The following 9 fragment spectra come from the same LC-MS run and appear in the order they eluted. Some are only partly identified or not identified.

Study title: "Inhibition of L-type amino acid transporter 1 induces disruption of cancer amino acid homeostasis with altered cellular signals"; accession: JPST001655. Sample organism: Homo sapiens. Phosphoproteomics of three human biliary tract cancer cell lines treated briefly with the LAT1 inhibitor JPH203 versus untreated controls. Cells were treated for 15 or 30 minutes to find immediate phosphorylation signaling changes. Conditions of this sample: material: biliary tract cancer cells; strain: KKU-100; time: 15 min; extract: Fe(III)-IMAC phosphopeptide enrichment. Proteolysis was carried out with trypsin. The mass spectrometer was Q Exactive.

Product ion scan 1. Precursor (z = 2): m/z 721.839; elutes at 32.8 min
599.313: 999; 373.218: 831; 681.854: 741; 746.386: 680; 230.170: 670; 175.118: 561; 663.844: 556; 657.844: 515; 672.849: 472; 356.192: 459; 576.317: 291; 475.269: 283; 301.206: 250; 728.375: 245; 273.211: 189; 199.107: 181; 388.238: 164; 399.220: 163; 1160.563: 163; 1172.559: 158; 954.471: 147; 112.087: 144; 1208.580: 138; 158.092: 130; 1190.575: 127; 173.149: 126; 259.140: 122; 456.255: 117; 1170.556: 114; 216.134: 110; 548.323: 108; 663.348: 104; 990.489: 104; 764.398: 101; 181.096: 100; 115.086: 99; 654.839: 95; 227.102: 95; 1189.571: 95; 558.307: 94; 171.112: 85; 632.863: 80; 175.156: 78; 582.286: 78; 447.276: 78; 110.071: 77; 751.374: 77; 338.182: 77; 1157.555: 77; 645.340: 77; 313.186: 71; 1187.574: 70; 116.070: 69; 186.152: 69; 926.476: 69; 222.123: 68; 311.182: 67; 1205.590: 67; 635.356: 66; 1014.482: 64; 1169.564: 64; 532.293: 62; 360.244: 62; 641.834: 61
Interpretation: [TMT6plex]-ASSTST[Phospho]PEPTR
Estimated probability: 0.95
Runners-up: none found
Mods: a TMT 6/10/11-plex tag on the N-terminus and phosphorylation on T6; Monoisotopic mass: 1441.6653 Da; Measured neutral mass: 1441.663 Da
Peak assignments: {"599.313": "y5", "373.218": "y3", "746.386": "b6-H3PO4", "230.170": "tag ion", "175.118": "y1", "672.849": "parent-H3PO4++", "356.192": "y3-NH3", "576.317": "b4", "475.269": "b3", "301.206": "b1", "273.211": "a1", "199.107": "internal PT", "388.238": "b2", "112.087": "R-NH3 immonium", "158.092": "y1-NH3", "259.140": "y2-NH3", "548.323": "a4", "663.348": "b5", "181.096": "internal PT-H2O", "227.102": "internal PE", "558.307": "b4-H2O", "171.112": "internal PT-CO", "582.286": "y5-NH3", "447.276": "a3", "645.340": "b5-H2O", "635.356": "a5", "360.244": "a2"}

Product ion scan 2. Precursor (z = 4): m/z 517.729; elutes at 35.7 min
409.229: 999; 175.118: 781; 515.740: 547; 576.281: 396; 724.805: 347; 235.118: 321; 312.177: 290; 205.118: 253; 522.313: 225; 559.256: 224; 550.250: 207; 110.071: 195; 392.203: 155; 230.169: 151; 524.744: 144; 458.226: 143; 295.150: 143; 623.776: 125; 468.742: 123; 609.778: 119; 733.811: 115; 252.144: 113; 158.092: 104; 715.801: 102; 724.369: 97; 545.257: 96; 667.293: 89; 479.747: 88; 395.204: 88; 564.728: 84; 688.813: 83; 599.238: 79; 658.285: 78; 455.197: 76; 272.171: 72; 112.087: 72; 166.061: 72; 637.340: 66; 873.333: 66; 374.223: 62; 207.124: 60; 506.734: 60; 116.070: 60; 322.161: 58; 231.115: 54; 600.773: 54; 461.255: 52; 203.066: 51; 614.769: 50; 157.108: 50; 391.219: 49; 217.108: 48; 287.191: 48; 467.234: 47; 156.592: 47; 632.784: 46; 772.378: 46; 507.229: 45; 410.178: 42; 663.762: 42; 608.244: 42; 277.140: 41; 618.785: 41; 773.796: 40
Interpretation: [TMT6plex]-GSSDGRGS[Phospho]DSESDLPHR
Estimated probability: 0.85
Runners-up: [TMT6plex]-GSSDGRGSDS[Phospho]ESDLPHR (0.10)
Mods: a TMT 6/10/11-plex tag on the N-terminus and phosphorylation on S8; Monoisotopic mass: 2066.8857 Da; Measured neutral mass: 2066.887 Da
Peak assignments for the leading candidate: {"409.229": "y3", "175.118": "y1", "515.740": "b9-H3PO4++", "576.281": "b4", "724.805": "b13-H3PO4++", "235.118": "internal PH", "312.177": "y2", "205.118": "y3++", "522.313": "y4", "559.256": "b10-H3PO4++", "110.071": "H immonium", "392.203": "y3-NH3", "230.169": "tag ion", "458.226": "b8-H3PO4++", "295.150": "y2-NH3", "623.776": "b11-H3PO4++", "158.092": "y1-NH3", "724.369": "y6", "667.293": "b12-H3PO4++", "395.204": "b6++", "564.728": "b9++", "599.238": "b10-H2O++", "112.087": "R-NH3 immonium", "637.340": "y5", "374.223": "b2", "207.124": "internal PH-CO", "461.255": "b3", "203.066": "internal SD", "157.108": "y1-H2O", "391.219": "y3-H2O", "287.191": "b1", "156.592": "y2++", "772.378": "b6-NH3", "663.762": "b11-H2O++", "608.244": "b10++", "773.796": "b13++"}

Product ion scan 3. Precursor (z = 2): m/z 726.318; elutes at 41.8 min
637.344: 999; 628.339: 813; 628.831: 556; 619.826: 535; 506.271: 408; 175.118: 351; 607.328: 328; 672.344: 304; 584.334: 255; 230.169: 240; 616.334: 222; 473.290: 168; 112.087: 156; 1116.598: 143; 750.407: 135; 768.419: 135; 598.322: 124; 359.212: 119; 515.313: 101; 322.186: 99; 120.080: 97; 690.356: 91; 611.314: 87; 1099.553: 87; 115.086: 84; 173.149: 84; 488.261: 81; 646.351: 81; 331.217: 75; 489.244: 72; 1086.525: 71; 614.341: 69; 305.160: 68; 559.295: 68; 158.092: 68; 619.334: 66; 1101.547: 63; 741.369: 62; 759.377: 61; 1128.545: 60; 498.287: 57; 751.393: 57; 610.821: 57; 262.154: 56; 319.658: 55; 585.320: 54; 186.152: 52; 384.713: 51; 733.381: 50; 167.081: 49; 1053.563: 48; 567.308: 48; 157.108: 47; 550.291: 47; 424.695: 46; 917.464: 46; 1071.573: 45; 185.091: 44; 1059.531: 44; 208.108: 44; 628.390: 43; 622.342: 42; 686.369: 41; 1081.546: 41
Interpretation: [TMT6plex]-ERS[Phospho]PS[Phospho]PSFR
Estimated probability: 0.98
Runners-up: none found
Mods: a TMT 6/10/11-plex tag on the N-terminus, phosphorylation on S3 and phosphorylation on S5; Monoisotopic mass: 1450.6210 Da; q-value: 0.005; Measured neutral mass: 1450.621 Da
Peak assignments: {"506.271": "y4", "175.118": "y1", "672.344": "y6-H3PO4", "584.334": "b3-H3PO4", "230.169": "tag ion", "112.087": "R-NH3 immonium", "359.212": "b1", "515.313": "b2", "322.186": "y2", "120.080": "F immonium", "488.261": "y4-H2O", "331.217": "a1", "489.244": "y4-NH3", "305.160": "y2-NH3", "158.092": "y1-NH3", "498.287": "b2-NH3", "157.108": "y1-H2O", "424.695": "b5-H3PO4++"}

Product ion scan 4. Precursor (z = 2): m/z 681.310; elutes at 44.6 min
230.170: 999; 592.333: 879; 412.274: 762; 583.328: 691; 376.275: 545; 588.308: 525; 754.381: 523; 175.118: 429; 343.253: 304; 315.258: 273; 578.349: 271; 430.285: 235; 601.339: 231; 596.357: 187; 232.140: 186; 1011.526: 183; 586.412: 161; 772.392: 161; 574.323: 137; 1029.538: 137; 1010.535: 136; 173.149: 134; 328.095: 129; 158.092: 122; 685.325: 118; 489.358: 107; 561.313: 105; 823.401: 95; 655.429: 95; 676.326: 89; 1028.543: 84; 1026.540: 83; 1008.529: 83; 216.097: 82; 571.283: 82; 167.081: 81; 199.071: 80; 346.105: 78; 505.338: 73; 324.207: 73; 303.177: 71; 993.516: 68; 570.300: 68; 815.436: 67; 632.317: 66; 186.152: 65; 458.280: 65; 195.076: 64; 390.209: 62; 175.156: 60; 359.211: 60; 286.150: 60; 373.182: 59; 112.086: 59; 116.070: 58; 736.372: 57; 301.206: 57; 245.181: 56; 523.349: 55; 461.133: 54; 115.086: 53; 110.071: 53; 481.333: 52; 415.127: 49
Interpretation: [TMT6plex]-LS[Phospho]PS[Phospho]PTSQR
Estimated probability: 0.99
Runners-up: none found
Mods: a TMT 6/10/11-plex tag on the N-terminus, phosphorylation on S2 and phosphorylation on S4; Monoisotopic mass: 1360.5992 Da; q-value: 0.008; Measured neutral mass: 1360.605 Da
Peak assignments: {"230.170": "tag ion", "412.274": "b2-H3PO4", "588.308": "y5", "754.381": "y7-H3PO4", "175.118": "y1", "343.253": "b1", "315.258": "a1", "158.092": "y1-NH3", "676.326": "b4-H3PO4", "571.283": "y5-NH3", "303.177": "y2", "570.300": "y5-H2O", "632.317": "parent-H3PO4++", "390.209": "y3", "286.150": "y2-NH3", "373.182": "y3-NH3", "112.086": "R-NH3 immonium"}

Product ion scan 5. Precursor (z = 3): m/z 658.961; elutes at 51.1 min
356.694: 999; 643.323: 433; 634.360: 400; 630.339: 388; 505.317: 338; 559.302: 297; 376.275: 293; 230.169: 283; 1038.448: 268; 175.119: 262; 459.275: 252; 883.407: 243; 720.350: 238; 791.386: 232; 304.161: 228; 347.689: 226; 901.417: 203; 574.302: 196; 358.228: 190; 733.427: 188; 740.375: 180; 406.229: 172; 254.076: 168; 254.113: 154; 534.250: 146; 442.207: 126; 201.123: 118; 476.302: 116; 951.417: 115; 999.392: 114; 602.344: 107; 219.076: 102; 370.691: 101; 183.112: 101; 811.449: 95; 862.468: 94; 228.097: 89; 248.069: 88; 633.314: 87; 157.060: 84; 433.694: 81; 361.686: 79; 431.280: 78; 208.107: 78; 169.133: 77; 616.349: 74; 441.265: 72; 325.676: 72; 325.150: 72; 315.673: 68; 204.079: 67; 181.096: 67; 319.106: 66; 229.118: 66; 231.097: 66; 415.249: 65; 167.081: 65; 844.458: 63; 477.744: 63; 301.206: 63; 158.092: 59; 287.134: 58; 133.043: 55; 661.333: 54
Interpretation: [TMT6plex]-AGTDS[Phospho]PVSC[Carbamidomethyl]ASVTEER
Estimated probability: 0.98
Runners-up: none found
Mods: a TMT 6/10/11-plex tag on the N-terminus, phosphorylation on S5 and carbamidomethylation on C9; Monoisotopic mass: 1973.8604 Da; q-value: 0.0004; Measured neutral mass: 1973.861 Da
Peak assignments: {"643.323": "b5-H3PO4", "230.169": "tag ion", "1038.448": "y9", "175.119": "y1", "459.275": "b3", "720.350": "y6", "791.386": "y7", "304.161": "y2", "574.302": "b4", "358.228": "b2", "740.375": "b6-H3PO4", "534.250": "y4", "951.417": "y8", "633.314": "y5", "431.280": "a3", "441.265": "b3-H2O", "319.106": "internal SC[Carbamidomethyl]A", "301.206": "b1", "158.092": "y1-NH3", "287.134": "y2-NH3", "133.043": "C(cam) immonium"}

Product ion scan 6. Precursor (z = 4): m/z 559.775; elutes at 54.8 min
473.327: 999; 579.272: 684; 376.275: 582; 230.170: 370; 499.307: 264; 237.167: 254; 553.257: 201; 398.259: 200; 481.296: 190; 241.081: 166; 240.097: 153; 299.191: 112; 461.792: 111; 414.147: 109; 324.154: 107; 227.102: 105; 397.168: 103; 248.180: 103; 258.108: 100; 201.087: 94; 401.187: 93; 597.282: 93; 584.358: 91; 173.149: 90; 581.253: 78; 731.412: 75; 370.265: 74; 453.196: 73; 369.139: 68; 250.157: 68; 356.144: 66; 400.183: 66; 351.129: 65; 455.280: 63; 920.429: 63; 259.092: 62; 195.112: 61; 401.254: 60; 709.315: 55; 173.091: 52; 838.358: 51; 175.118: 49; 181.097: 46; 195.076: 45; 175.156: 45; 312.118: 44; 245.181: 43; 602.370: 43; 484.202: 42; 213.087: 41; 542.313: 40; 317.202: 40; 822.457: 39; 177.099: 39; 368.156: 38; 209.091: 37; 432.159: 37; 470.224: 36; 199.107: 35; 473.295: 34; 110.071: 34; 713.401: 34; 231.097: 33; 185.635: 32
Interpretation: [TMT6plex]-S[Phospho]VTPPEEQQEAEEPK[TMT6plex]
Estimated probability: 0.90
Runners-up: [TMT6plex]-SVT[Phospho]PPEEQQEAEEPK[TMT6plex] (0.05)
Mods: a TMT 6/10/11-plex tag on the N-terminus, phosphorylation on S1 and a TMT 6/10/11-plex tag on K15; Monoisotopic mass: 2235.0714 Da; Measured neutral mass: 2235.071 Da
Peak assignments for the leading candidate: {"473.327": "y2", "579.272": "b3-H2O", "376.275": "y1", "230.170": "tag ion", "499.307": "b3-H3PO4", "237.167": "y2++", "398.259": "b2-H3PO4", "241.081": "internal EE-H2O", "240.097": "internal EQ-H2O", "324.154": "internal PPE", "227.102": "internal PE", "397.168": "b1", "258.108": "internal EQ", "201.087": "internal EA", "597.282": "b3", "584.358": "y3-H2O", "581.253": "internal PPEEQ", "731.412": "y4", "453.196": "internal PPEE", "356.144": "internal PEE", "920.429": "b6", "259.092": "internal EE", "195.112": "internal PP", "709.315": "internal PPEEQQ", "173.091": "internal EA-CO", "181.097": "internal TP-H2O", "602.370": "y3", "484.202": "internal PEEQ", "822.457": "b6-H3PO4", "209.091": "internal PE-H2O", "199.107": "internal TP", "713.401": "y4-H2O", "231.097": "internal EE-CO"}

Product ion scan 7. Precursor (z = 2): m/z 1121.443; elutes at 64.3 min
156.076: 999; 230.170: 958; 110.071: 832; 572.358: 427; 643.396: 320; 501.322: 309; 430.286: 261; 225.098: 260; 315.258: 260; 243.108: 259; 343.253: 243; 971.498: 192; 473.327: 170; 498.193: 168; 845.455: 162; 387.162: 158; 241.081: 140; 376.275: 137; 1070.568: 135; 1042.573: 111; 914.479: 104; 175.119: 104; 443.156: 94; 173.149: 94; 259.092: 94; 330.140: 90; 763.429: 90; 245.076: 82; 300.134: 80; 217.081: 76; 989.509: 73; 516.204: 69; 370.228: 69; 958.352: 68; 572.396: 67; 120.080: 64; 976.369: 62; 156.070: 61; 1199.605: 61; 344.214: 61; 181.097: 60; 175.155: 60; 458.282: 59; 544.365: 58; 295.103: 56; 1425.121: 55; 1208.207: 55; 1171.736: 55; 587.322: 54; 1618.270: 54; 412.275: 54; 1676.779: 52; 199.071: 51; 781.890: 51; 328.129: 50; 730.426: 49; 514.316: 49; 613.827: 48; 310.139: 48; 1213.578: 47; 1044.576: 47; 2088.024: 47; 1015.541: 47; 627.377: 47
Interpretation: [TMT6plex]-ISAAASDS[Phospho]GVES[Phospho]FDEGSSH
Estimated probability: 0.99
Runners-up: none found
Mods: a TMT 6/10/11-plex tag on the N-terminus, phosphorylation on S8 and phosphorylation on S12; Monoisotopic mass: 2240.8715 Da; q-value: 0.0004; Measured neutral mass: 2240.871 Da
Peak assignments: {"156.076": "y1", "230.170": "tag ion", "110.071": "H immonium", "572.358": "b4", "643.396": "b5", "501.322": "b3", "430.286": "b2", "225.098": "y2-H2O", "315.258": "a1", "243.108": "y2", "343.253": "b1", "971.498": "b9-H3PO4", "473.327": "a3", "498.193": "y5-H2O", "845.455": "b7", "387.162": "y4", "1070.568": "b10-H3PO4", "914.479": "b8-H3PO4", "330.140": "y3", "245.076": "internal DE", "217.081": "internal DE-CO", "516.204": "y5", "120.080": "F immonium", "976.369": "y9-H3PO4", "1199.605": "b11-H3PO4", "544.365": "a4", "412.275": "b2-H2O", "730.426": "b6"}

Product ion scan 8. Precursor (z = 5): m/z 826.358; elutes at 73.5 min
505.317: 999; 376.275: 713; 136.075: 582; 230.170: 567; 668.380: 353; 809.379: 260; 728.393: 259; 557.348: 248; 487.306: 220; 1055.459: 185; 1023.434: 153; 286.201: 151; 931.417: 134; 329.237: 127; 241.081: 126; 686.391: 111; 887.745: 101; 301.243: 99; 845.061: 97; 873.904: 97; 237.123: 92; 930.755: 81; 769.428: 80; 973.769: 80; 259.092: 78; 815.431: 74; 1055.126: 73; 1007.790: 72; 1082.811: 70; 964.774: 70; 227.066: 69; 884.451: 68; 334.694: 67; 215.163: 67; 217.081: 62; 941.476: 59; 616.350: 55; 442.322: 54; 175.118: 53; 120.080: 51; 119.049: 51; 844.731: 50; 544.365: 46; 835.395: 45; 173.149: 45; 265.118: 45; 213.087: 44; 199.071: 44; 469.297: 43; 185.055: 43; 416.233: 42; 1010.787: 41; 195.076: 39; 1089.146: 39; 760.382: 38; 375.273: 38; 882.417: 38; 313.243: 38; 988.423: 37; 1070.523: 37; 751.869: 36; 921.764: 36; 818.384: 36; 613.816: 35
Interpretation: [TMT6plex]-VLDEEGS[Phospho]EREFDEDS[Phospho]DEK[TMT6plex]EEEEDTYEK[TMT6plex]
Estimated probability: 0.99
Runners-up: none found
Mods: a TMT 6/10/11-plex tag on the N-terminus, phosphorylation on S7, phosphorylation on S15, a TMT 6/10/11-plex tag on K18 and a TMT 6/10/11-plex tag on K27; Monoisotopic mass: 4126.7437 Da; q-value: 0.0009; Measured neutral mass: 4126.754 Da
Peak assignments: {"505.317": "y2", "376.275": "y1", "136.075": "Y immonium", "230.170": "tag ion", "668.380": "y3", "809.379": "b12-H3PO4++", "557.348": "b3", "487.306": "y2-H2O", "931.417": "b14-H3PO4++", "329.237": "b1", "241.081": "internal EE-H2O", "686.391": "b4", "301.243": "a1", "873.904": "b13-H3PO4++", "237.123": "internal TY-CO", "769.428": "y4", "259.092": "internal EE", "815.431": "b5", "884.451": "y5", "334.694": "y3++", "217.081": "internal DT", "941.476": "b7-H3PO4", "616.350": "internal EK[TMT6plex]E", "442.322": "b2", "120.080": "F immonium", "265.118": "internal TY", "199.071": "internal DT-H2O", "1070.523": "b8-H3PO4", "751.869": "b11-H3PO4++", "613.816": "b9-H3PO4++"}

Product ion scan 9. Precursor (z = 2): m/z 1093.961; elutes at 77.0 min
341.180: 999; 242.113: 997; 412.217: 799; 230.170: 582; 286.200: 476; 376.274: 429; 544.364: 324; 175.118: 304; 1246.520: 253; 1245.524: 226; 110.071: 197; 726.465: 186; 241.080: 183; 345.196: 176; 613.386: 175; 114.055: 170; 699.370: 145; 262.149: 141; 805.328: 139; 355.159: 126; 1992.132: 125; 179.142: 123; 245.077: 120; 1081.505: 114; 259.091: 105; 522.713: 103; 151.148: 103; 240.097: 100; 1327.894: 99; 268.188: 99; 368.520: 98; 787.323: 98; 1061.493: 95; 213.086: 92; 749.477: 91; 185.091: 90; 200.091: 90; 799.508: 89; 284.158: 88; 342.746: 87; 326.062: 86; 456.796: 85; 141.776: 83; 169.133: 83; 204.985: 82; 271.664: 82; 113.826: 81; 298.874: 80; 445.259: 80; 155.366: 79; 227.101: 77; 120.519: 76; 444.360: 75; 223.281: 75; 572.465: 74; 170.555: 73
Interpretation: [Acetyl]-AQVAMSTLPVEDEES[Phospho]SESR
Estimated probability: 0.50
Runners-up: [Acetyl]-AQVAMSTLPVEDEESS[Phospho]ESR (0.35)
Measured neutral mass: 2185.907 Da
Peak assignments for the leading candidate: {"341.180": "b3", "242.113": "b2", "412.217": "b4", "175.118": "y1", "1246.520": "y11-H3PO4 isotope", "1245.524": "y11-H3PO4", "114.055": "b1", "262.149": "y2", "805.328": "y7-H3PO4"}